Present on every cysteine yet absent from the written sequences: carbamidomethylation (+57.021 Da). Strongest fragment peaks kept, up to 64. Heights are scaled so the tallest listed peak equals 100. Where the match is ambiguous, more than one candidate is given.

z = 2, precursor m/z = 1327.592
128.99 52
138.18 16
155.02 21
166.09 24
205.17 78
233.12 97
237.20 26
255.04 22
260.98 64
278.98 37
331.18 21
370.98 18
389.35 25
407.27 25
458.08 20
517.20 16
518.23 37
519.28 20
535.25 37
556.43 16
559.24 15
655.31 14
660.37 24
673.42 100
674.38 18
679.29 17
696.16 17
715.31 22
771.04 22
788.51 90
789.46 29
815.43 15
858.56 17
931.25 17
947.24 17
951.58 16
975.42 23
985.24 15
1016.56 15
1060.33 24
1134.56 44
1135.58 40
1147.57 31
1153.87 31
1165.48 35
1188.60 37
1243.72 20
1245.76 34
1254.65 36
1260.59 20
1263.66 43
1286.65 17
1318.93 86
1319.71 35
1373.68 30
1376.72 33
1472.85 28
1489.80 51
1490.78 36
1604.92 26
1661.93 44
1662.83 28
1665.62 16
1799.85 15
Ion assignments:
331.18	y3 +LAK
673.42	y6 +RAD
788.51	y7 +D
1134.56	y10 +CAD
1263.66	y11 +E
1376.72	y12 +L
1489.80	y13 +L
1604.92	y14 +D
1661.93	y15 +G
1188.60	y20^2+
407.27	b3 +(ac)-VHK
1165.48	b9
1254.65	b21^2+
1472.85	y13-NH3
389.35	b3-H2O
679.29	b5-NH3
975.42	b7-H2O
1147.57	b9-H2O
1260.59	b10-H2O
1373.68	b11-H2O
1318.93	precursor-H2O^2+
674.38	y6 isotope
789.46	y7 isotope
1135.58	y10 isotope
1490.78	y13 isotope
1662.83	y15 isotope
Candidate peptides:
1. (ac)-VHKECCHGDLLECADDRADLAK: more likely than not, 65%

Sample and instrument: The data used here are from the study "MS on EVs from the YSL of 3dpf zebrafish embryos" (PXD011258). The sample material stems from Danio rerio. Protease used: trypsin. Precursors were fragmented using HCD; instrument: LTQ Orbitrap. Fragment tolerance: 0.5 m/z.